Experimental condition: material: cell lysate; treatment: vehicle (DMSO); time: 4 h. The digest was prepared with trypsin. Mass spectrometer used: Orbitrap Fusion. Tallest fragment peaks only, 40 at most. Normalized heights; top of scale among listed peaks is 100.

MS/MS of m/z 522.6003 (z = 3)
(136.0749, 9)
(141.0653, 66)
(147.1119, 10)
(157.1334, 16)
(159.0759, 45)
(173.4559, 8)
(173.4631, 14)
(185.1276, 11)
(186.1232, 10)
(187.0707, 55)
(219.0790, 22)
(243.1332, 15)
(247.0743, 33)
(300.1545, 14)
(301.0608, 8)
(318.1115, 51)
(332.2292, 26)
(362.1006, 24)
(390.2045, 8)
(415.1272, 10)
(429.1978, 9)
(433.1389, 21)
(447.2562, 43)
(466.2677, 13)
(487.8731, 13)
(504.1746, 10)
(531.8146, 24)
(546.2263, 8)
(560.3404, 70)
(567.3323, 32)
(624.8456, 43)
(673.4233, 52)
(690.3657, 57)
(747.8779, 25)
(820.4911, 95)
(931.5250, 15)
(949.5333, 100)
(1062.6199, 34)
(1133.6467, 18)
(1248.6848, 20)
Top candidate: ADMDALEFIIDGKK
Reliability: almost certain, 99%
Lower-ranked matches: none found
Molecular formula: C69H112N16O23S
Calculated monoisotopic mass: 1564.7807 Da
Explained intensity: 89%
Cleavages seen: 12 of 13
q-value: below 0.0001
From protein: Amidohydrolase (CLOSTASPAR_00579, C0CUD0)
Species: [Clostridium] asparagiforme
Observed mass: 1564.779 Da
Residues the ladder does not order: G12-K13
Labelled peaks:
y1+ 147.1119
y3+ 332.2292
y4+ 447.2562
y5+ 560.3404
y6+ 673.4233
y7+ 820.4911
y8+ 949.5333
y9+ 1062.6199
y9++ 531.8146
y10+ 1133.6467
y10++ 567.3323
y11+ 1248.6848
y11++ 624.8456
y12++ 690.3657
y13++ 747.8779
b2+ 187.0707
b3+ 318.1115
b4+ 433.1389
b5+ 504.1746
y8-H2O+ 931.5250
y8-H2O++ 466.2677
b4-H2O+ 415.1272
a2+ 159.0759
internal AL-CO 157.1334
internal AL 185.1276
internal GK 186.1232
internal DM-CO 219.0790
internal LE 243.1332
internal DM 247.0743
internal DAL 300.1545
internal DMD 362.1006
internal LEF 390.2045
internal DALE 429.1978